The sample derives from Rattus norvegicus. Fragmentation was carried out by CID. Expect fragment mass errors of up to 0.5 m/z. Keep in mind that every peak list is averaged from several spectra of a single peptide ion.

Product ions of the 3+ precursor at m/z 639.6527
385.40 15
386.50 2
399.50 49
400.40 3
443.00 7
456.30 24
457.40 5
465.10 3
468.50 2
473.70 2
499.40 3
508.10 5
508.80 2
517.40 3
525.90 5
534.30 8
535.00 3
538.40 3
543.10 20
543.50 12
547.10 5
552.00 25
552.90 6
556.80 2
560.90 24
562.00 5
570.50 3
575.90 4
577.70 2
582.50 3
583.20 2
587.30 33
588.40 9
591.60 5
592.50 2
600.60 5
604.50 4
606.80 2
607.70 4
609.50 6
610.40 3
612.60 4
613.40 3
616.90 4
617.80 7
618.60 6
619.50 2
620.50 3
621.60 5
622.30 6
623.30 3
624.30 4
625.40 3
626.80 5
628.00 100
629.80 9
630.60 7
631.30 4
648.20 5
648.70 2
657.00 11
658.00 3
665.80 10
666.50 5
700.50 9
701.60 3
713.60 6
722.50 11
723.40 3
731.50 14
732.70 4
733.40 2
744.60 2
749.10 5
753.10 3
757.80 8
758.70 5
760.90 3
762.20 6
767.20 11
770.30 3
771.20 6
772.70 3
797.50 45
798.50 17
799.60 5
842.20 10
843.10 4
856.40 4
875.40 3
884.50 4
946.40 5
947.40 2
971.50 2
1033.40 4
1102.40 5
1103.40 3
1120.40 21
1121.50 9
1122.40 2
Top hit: SFGNNHFAASSPLMAPLR - very high
Share of listed intensity explained: 46% | Protein's organism: Rattus norvegicus
Explained peaks:
  399.50 y7++
  797.50 y7
  587.30 y5
  552.00 b11-H2O++
  456.30 y4
  560.90 b11++
  1120.40 b11
  798.50 y7 isotope
  385.40 y3
  731.50 b14++
  767.20 b15++
  722.50 b14-H2O++
  665.80 b13++
  842.20 y16++
  588.40 y5 isotope
  1121.50 b11 isotope
  700.50 y6
  946.40 b9
  457.40 y4 isotope
  1033.40 b10
  884.50 y8
  701.60 y6 isotope
  875.40 b8
  386.50 y3 isotope
  947.40 b9 isotope
  971.50 y9